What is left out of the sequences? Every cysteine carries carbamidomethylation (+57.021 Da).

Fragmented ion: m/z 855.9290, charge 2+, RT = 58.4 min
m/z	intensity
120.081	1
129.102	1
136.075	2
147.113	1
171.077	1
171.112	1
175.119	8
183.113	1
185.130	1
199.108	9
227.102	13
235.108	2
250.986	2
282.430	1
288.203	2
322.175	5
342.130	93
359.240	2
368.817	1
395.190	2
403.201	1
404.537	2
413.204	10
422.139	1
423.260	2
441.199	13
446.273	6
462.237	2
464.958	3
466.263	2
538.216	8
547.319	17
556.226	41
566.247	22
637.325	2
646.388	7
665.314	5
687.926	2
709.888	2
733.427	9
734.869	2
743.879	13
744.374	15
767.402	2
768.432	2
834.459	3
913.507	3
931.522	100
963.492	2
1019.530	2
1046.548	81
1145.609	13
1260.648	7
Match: (pyro)-QLPEDVDPTSVTSALR (0.99)
Mods: cyclisation to pyroglutamate on the N-terminus
Chemical formula: C73H119N19O28
Calculated mass: 1709.8472 Da
Precursor mass error: -2.2 ppm
From protein: Heat shock protein beta-7 (HSPB7, Q9UBY9)
Location: 127-142
Measured neutral mass: 1709.843 Da
Order not shown by the fragments: Q1-L2
Annotated peaks:
ion	m/z
internal PT-CO	171.112
y1	175.119
internal AL	185.130
internal PT	199.108
internal PE	227.102
y2	288.203
b3	322.175
internal PED	342.130
y3	359.240
internal VDPT	413.204
internal PEDV	441.199
y4	446.273
y9^2+	466.263
y5	547.319
internal PEDVD	556.226
b5	566.247
y6	646.388
b6	665.314
y7	733.427
y14-H2O^2+	734.869
y14^2+	743.879
y14^2+ isotope	744.374
y8	834.459
y9-H2O	913.507
y9	931.522
y10	1046.548
y11	1145.609
y12	1260.648

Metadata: Source species: Homo sapiens. Fragmentation used: HCD.